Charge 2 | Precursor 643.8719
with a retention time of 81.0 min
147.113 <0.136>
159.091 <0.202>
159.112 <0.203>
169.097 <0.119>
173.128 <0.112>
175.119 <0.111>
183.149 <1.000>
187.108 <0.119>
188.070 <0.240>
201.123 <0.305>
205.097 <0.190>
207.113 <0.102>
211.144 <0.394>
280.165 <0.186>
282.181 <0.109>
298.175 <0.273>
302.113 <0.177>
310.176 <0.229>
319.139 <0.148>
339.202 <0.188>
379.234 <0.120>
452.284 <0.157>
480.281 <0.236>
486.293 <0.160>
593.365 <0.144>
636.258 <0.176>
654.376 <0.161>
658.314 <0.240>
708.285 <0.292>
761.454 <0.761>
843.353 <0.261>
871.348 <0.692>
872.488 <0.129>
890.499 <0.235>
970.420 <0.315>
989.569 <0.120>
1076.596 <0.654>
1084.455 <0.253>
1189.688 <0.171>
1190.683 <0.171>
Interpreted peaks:
ion	m/z
y1 +K	147.113
y2 +Y	310.176
y4 +GI	480.281
y5 +L	593.365
y7 +PA	761.454
y8 +E	890.499
y9 +V	989.569
y10 +S	1076.596
y11 +L	1189.688
b2 +PL	211.144
b3 +S	298.175
y8-H2O	872.488
b3-H2O	280.165
b4-H2O	379.234
a2	183.149
internal SV-CO	159.112
internal PA	169.097
internal LS-CO	173.128
internal SV	187.108
internal LS	201.123
internal PAL	282.181
internal PALG	339.202
internal PALGI	452.284
y11 13C	1190.683
What it could be:
* PLSVEPALGIYK [99%]
Modified residues: none
Calculated mass: 1285.7282 Da
Precursor mass error: +0.8 ppm
Intensity explained: 63%
Cleavages seen: 9 of 11
Stretches of unproven order: P6-A7, G9-I10

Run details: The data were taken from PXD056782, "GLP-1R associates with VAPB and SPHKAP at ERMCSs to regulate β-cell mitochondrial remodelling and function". In terms of species, the sample is from Rattus norvegicus. Sample details: material: beta cell line (insulinoma cells); extract: anti-FLAG co-immunoprecipitate, on-bead tryptic digest. Digested with trypsin. Mass spectrometer Q Exactive, fragmentation HCD.